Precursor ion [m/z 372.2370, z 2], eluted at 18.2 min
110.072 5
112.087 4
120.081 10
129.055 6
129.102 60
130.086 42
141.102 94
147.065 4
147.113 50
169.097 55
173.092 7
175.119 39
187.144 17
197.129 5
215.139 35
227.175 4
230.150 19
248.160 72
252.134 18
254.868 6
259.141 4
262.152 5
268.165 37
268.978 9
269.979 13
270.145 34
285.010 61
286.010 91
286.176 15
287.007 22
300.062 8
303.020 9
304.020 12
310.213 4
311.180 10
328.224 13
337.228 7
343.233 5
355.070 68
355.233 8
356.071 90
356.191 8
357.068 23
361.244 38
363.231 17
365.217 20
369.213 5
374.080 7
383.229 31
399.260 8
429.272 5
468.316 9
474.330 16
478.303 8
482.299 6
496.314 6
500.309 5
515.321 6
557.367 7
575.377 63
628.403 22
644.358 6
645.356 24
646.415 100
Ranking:
1. PATLLTK (prob. 99%)
Modifications: none | Molecular formula: C34H62N8O10 | Theoretical neutral mass: 742.4589 Da | Bond coverage: 6 of 6 | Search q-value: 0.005 | Organism: Verticillium dahliae | Order not fixed by the main ion series: none
What each peak is:
129.10: y(1)-H2O
130.09: y(1)-NH3
141.10: a(2)
147.11: y(1)
169.10: b(2)
173.09: internal AT
187.14: internal TL-CO
197.13: internal TL-H2O
215.14: internal TL
227.18: internal LL
230.15: y(2)-H2O
248.16: y(2)
252.13: b(3)-H2O
268.17: internal ATL-H2O
270.15: b(3)
286.18: internal ATL
310.21: internal TLL-H2O
328.22: internal TLL
343.23: y(3)-H2O
355.23: a(4)
361.24: y(3)
363.23: precursor-H2O²⁺
365.22: b(4)-H2O
383.23: b(4)
399.26: internal ATLL
429.27: internal TLLT
468.32: a(5)
474.33: y(4)
478.30: b(5)-H2O
496.31: b(5)
557.37: y(5)-H2O
575.38: y(5)
628.40: y(6)-H2O
646.42: y(6)

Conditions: Protease for the digest: trypsin. Spectra were acquired by HCD fragmentation; the instrument was Q Exactive.